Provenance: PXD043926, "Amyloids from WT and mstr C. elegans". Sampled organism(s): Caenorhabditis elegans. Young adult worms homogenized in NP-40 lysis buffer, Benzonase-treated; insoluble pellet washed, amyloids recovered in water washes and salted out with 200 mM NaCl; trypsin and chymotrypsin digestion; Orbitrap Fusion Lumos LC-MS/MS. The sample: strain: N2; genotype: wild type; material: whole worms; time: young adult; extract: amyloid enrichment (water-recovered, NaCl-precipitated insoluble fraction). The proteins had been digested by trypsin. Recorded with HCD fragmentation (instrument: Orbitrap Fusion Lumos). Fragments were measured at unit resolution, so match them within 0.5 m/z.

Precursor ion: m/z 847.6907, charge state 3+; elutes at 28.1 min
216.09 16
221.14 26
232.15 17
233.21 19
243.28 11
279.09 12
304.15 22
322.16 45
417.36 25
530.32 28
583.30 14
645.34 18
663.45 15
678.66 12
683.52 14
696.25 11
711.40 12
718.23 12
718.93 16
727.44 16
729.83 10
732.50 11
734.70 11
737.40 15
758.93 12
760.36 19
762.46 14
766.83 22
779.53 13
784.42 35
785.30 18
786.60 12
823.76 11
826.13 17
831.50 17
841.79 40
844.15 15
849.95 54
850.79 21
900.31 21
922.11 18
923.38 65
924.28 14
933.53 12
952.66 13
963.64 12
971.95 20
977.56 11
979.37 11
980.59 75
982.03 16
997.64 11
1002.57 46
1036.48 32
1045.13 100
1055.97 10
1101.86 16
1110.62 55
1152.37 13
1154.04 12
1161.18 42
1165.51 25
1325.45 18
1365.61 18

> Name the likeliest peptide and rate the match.
GYTMENFMNQC(cam)YGNADDLGKGR - very high

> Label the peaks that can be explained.
221.14: b2, 232.15: y2, 304.15: b3-H2O, 322.16: b3, 417.36: y4, 530.32: y5, 583.30: y11^2, 645.34: y6, 663.45: y12^2, 696.25: b6, 727.44: y13^2, 760.36: y7, 784.42: y14^2, 831.50: y8, 841.79: p-H2O^3, 849.95: y15^2, 923.38: y16^2, 980.59: y17^2, 1002.57: y10, 1045.13: y18^2, 1110.62: y19^2, 1161.18: y20^2, 1165.51: y11, 1325.45: y12

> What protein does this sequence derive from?
2-oxoisovalerate dehydrogenase subunit alpha, mitochondrial (bckd-1A, O45924), residues 151 to 172.